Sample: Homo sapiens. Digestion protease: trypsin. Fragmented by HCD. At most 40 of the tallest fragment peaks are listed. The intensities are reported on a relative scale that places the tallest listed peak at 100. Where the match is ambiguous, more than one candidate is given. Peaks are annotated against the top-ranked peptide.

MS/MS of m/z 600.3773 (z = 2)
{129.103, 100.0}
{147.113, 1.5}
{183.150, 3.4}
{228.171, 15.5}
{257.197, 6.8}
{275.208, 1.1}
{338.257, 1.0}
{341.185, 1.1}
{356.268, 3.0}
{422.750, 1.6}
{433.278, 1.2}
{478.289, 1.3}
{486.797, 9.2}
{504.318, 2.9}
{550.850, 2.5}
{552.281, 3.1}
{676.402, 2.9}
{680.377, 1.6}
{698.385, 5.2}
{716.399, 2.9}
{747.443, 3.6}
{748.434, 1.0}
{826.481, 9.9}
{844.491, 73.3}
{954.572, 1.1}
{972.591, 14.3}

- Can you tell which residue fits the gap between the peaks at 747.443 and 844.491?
  A difference of 97.048 is observed; it matches proline (P), residue mass 97.053.

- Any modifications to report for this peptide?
  No, none to report.

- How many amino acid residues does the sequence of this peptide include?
  The peptide is 12 residues long.

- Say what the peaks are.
  y1-H2O (129.103); y1 (147.113); b2 (228.171); y2-H2O (257.197); y2 (275.208); b3-H2O (338.257); internal PATA (341.185); b3 (356.268); y9 2+ (422.750); y4 (433.278); y10-NH3 2+ (478.289); y10 2+ (486.797); y5 (504.318); y11 2+ (550.850); y7 (676.402); y8 (747.443); y9-H2O (826.481); y9 (844.491); y10-H2O (954.572); y10 (972.591)

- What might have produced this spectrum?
  * VKKPATAAGTKK 99%

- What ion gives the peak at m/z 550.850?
  m/z 550.850: y11 2+, the last 11 residues (KKPATAAGTKK), charge 2+.

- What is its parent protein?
  Histone H1.3 (H1-3, P16402), residues 159 to 170.